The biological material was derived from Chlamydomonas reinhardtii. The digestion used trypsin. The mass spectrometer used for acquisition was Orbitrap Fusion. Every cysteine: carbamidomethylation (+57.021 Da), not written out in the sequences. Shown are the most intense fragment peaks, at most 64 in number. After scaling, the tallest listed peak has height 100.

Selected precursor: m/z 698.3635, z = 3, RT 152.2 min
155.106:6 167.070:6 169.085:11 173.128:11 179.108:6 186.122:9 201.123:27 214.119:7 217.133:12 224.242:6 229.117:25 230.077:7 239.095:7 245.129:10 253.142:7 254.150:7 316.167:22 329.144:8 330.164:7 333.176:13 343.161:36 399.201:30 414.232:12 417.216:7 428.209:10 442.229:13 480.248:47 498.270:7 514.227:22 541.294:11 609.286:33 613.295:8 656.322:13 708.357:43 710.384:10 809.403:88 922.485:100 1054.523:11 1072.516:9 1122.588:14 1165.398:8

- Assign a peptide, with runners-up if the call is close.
  IDNVVDPFATVLTVEFGEK
Confidence in the match: very strong
Alternative assignments: n/a

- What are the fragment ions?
  186.12 [NV-CO internal]; 201.12 [a2]; 214.12 [NV internal]; 217.13 [PF-CO internal]; 229.12 [b2]; 230.08 [DN internal]; 245.13 [PF internal]; 316.17 [PFA internal]; 329.14 [DNV internal]; 330.16 [TVE internal]; 333.18 [y3]; 343.16 [b3]; 414.23 [a4]; 428.21 [DNVV internal]; 442.23 [b4]; 480.25 [y4]; 541.29 [b5]; 609.29 [y5]; 656.32 [b6]; 708.36 [y6]; 710.38 [y13-H2O 2+]; 809.40 [y7]; 922.49 [y8]; 1054.52 [b10-H2O]; 1072.52 [b10]; 1122.59 [y10]

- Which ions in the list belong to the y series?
  y3, y4, y5, y6, y7, y8 and y10.